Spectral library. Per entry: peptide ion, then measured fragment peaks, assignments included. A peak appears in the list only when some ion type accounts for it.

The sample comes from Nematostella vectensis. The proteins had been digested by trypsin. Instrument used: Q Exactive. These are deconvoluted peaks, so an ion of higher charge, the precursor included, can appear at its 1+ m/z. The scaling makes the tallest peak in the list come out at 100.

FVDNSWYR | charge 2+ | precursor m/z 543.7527
87.056 2 imm N
120.081 100 imm F
136.076 8 imm Y
159.091 5 imm W
175.119 10 y1
219.149 65 a2
230.077 2 int. DN
247.144 10 b2
321.156 2 y2-NH3
338.182 4 y2
524.262 4 y3
611.293 5 y4
708.309 1 y5-NH3
725.336 15 y5
822.357 2 y6-H2O
823.339 6 y6-NH3
840.362 59 y6
939.430 8 y7
Probability correct: 99%

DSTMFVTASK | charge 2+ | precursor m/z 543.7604
84.081 40 imm K-NH3
88.040 23 a1
104.053 13 imm M
120.081 100 imm F
129.102 52 y1-H2O
130.086 14 y1-NH3
147.113 23 y1
175.071 14 a2
203.066 9 b2
234.145 10 y2
286.103 32 b3-H2O
304.114 6 b3
406.230 24 y4
505.298 17 y5
652.367 48 y6
783.406 21 y7
884.452 7 y8
Probability correct: 99%

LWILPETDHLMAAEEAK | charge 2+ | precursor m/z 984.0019
147.113 3 y1
159.091 3 imm W
183.149 2 int. LP-CO
200.139 2 y2-H2O
211.144 2 int. LP
218.150 4 y2
272.176 14 a2
300.170 77 b2
413.255 37 b3
526.341 3 b4
547.272 2 y5
618.310 4 y6
693.318 4 int. PETDHL
749.352 5 y7
862.432 4 y8
999.491 8 y9
1114.524 2 y10
1215.568 5 y11
1423.652 6 y13-H2O
1441.661 100 y13
1536.728 2 y14-H2O
1554.746 26 y14
1667.837 9 y15
Probability correct: 99%

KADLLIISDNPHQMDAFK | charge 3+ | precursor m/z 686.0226
147.113 20 y1
183.113 6 y3^2
199.180 16 int. LL-CO
200.139 7 b2
201.123 9 int. IS
227.175 14 int. LL
229.118 9 int. DL
294.182 15 y2
297.154 6 b3-H2O
298.138 8 b3-NH3
300.155 16 int. ADL
315.166 15 b3
342.202 19 int. DLL
365.218 22 y3
400.256 7 a4
410.241 5 b4-H2O
411.224 5 b4-NH3
413.240 14 int. ADLL
428.254 13 b4
455.287 8 int. DLLI
480.244 6 y4
513.341 11 a5
541.335 24 b5
609.244 6 int. PHQMD
611.286 13 y5
626.423 7 a6
654.419 30 b6
722.317 6 y6-NH3
739.343 25 y6
767.502 13 b7
876.402 40 y7
969.564 9 b9
973.454 69 y8
1069.481 5 y9-H2O
1083.603 11 b10
1087.496 17 y9
1202.526 11 y10
1289.554 59 y11
1385.620 7 y12-NH3
1402.640 58 y12
1445.772 6 b13
1515.724 33 y13
1628.808 18 y14
1691.840 18 b15
1741.889 6 y15
1745.858 5 b16-NH3
1762.882 13 b16
1856.909 6 y16
1927.948 8 y17
2056.045 100 prec
Probability correct: 99%

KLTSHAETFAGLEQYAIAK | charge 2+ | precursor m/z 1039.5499
147.113 2 y1
218.150 5 y2
331.234 3 y3
402.270 4 y4
565.334 2 y5
567.327 4 b5
638.365 2 b6
767.405 2 b7
830.418 1 b15-NH3^2
865.432 1 b16-H2O^2
868.449 2 b8
967.001 2 y18-NH3^2
992.542 3 y9
1015.518 3 b9
1063.569 1 y10
1086.558 4 b10
1210.656 2 y11
1256.662 1 b12
1257.666 1 b12 isotope
1311.697 2 y12
1385.707 3 b13
1440.729 1 y13
1511.780 7 y14
1513.766 9 b14
1676.833 6 b15
1747.859 14 b16
1950.016 1 y18
2078.094 100 prec
Probability correct: 99%